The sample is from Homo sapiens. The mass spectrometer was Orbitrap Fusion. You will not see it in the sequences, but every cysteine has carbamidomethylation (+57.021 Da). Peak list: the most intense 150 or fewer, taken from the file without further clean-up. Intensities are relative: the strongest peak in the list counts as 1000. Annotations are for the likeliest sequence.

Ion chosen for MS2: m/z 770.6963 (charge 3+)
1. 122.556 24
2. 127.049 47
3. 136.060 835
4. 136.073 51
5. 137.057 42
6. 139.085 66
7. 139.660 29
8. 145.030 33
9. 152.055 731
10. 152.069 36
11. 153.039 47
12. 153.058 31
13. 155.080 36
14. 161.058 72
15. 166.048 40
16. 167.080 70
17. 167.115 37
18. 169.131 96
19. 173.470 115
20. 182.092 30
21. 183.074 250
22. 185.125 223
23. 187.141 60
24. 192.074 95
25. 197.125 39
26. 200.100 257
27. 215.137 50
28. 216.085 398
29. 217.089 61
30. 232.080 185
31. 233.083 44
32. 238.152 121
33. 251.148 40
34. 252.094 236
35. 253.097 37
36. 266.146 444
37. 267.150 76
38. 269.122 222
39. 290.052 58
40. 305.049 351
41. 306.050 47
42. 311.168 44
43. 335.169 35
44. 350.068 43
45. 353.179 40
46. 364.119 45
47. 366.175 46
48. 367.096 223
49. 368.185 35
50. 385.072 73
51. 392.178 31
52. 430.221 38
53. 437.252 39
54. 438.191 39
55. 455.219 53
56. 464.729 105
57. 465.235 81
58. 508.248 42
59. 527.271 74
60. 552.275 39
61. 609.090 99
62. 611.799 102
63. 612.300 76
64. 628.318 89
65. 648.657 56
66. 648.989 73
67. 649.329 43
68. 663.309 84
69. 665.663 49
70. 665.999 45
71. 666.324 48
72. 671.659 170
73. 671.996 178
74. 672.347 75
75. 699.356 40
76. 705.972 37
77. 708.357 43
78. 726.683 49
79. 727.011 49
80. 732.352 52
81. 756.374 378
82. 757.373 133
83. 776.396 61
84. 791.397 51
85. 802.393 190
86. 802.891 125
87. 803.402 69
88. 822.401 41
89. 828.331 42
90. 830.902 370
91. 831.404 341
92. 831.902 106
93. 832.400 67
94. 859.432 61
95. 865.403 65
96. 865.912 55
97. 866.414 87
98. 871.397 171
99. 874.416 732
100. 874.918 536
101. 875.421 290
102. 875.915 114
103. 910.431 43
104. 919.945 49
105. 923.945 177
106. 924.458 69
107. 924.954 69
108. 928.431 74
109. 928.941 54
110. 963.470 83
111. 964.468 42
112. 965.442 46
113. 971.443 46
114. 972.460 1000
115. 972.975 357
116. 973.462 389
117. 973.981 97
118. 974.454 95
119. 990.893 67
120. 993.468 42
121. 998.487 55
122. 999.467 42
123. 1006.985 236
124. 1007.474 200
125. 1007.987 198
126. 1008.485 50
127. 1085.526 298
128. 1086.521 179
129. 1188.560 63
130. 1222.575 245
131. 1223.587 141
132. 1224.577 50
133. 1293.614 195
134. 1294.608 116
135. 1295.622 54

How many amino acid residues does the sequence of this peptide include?
Length: 22 residues.

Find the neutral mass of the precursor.
A neutral mass of 2309.067 Da follows from (m/z − 1.00728) × 3.

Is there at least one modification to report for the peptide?
Yes, the peptide bears phosphorylation on S3 and a heavy SILAC label on R22.

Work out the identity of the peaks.
185.125 y1, 527.271 y4, 628.318 y5, 699.356 y6, 756.374 y7, 871.397 y8, 972.460 y9, 1085.526 y10, 1222.575 y11, 611.799 y11++, 1293.614 y12, 802.393 y15++, 830.902 y16++, 874.416 y17++, 923.945 y18++, 648.657 y19+++, 200.100 b2, 367.096 b3, 167.115 y1-H2O, 822.401 y16-NH3++, 865.403 y17-H2O++, 963.470 y19-H2O++, 1006.985 y20-H3PO4++, 182.092 b2-H2O, 183.074 b2-NH3, 269.122 b3-H3PO4, 350.068 b3-NH3, 366.175 b4-H3PO4, 552.275 b6-H3PO4, 155.080 internal GP, 169.131 internal PV-CO, 187.141 internal LT-CO, 197.125 internal PV, 215.137 internal LT, 251.148 internal HL, 311.168 internal PNV, 364.119 internal S[+79.9663]PV, 368.185 internal GPNV, 612.300 y11++ isotope, 648.989 y19+++ isotope, 649.329 y19+++ 2nd isotope, 757.373 y7 isotope, 802.891 y15++ isotope, 803.402 y15++ 2nd isotope, 831.404 y16++ isotope, 831.902 y16++ 2nd isotope, 832.400 y16++ 3rd isotope, 865.912 y17-H2O++ isotope, 866.414 y17-H2O++ 2nd isotope, 874.918 y17++ isotope, 875.421 y17++ 2nd isotope, 875.915 y17++ 3rd isotope, 924.458 y18++ isotope, 924.954 y18++ 2nd isotope, 973.462 y9 isotope, 974.454 y9 2nd isotope, 1007.474 y20-H3PO4++ isotope, 1007.987 y20-H3PO4++ 2nd isotope, 1008.485 y20-H3PO4++ 3rd isotope, 1086.521 y10 isotope, 1223.587 y11 isotope, 1224.577 y11 2nd isotope, 1294.608 y12 isotope, 1295.622 y12 2nd isotope

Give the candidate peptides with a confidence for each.
AQS[+79.9663]PVSGPNVAHLTDGATLNDR[+10.0083] - very high